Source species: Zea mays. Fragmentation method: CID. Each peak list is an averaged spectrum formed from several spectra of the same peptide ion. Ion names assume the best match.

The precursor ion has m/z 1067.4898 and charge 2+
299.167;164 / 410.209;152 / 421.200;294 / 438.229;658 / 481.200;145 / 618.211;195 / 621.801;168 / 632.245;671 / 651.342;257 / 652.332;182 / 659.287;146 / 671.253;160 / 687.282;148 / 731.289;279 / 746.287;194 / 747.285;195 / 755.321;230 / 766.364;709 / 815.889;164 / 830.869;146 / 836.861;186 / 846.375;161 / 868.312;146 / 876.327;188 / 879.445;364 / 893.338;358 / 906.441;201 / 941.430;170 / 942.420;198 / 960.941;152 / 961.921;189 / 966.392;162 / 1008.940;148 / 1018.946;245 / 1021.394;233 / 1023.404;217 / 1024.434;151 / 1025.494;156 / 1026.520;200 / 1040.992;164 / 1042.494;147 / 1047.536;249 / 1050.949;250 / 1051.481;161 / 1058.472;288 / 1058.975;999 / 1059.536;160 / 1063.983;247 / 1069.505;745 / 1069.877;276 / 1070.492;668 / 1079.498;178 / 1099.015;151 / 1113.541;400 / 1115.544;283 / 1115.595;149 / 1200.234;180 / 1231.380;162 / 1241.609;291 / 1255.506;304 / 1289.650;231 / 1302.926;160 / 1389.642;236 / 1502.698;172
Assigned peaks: y3 = 438.229, y5 = 651.342, y6 = 766.364, y7 = 879.445, y8 = 1026.520, y9 = 1113.541, y10 = 1241.609, y13 = 1502.698, y17²⁺ = 960.941, b6 = 632.245, b8 = 746.287, b9 = 893.338, b10 = 1021.394, b12 = 1255.506, y3-NH3 = 421.200, y18-H2O²⁺ = 1008.940, b7-H2O = 671.253, b9-NH3 = 876.327, prec-H2O²⁺ = 1058.472, prec-NH3²⁺ = 1058.975
Proposed peptide: VNSSEDGGFQSFLDNVQYK
Probability correct: 99%
Calculated monoisotopic mass: 2132.9651 Da
Source protein: Phosphoethanolamine N-methyltransferase 1 (PEAMT1, A0A1D6NER6)
Residues: 240-258
Species: Zea mays